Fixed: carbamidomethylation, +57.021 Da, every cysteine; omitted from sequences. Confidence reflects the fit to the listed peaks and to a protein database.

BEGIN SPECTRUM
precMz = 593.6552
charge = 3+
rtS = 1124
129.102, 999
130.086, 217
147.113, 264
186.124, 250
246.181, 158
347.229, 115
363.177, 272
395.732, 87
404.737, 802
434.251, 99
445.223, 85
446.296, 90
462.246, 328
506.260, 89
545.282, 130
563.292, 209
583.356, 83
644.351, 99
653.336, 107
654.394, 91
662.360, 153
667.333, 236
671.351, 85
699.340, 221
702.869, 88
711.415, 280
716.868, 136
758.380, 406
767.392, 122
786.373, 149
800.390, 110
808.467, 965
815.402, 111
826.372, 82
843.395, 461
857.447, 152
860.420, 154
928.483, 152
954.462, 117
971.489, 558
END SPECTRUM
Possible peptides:
1. [Carbamyl]-AVAREESGKPGAHVTVK (99%)
Chemical formula: C75H127N25O25 | Monoisotopic mass: 1777.9435 Da | Mass error: +0.2 ppm | Organism: Homo sapiens | Order not fixed by the main ion series: A1-E6
Peak annotations:
y1 147.113
y2 246.181
y3 347.229
y4 446.296
y5 583.356
y6 654.394
y7 711.415
y8 808.467
y8²⁺ 404.737
b6 699.340
b7 786.373
b8 843.395
b9 971.489
b13²⁺ 667.333
b14²⁺ 716.868
b15²⁺ 767.392
y1-H2O 129.102
y1-NH3 130.086
y8-H2O²⁺ 395.732
b8-NH3 826.372
b9-NH3 954.462
b15-H2O²⁺ 758.380
a2 186.124
a6 671.351
a8 815.402
internal PGAH 363.177
internal PGAHV 462.246
internal PGAHVT 563.292

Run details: The sample derives from Homo sapiens. Conditions of this sample: clinical group: histologically normal; time: fetal; material: testis; extract: basic reversed-phase peptide fractionation; method: basic reversed-phase fractionation, LTQ Orbitrap Elite; fraction: 09. Proteolytic enzyme: trypsin. Which fragmentation method? HCD.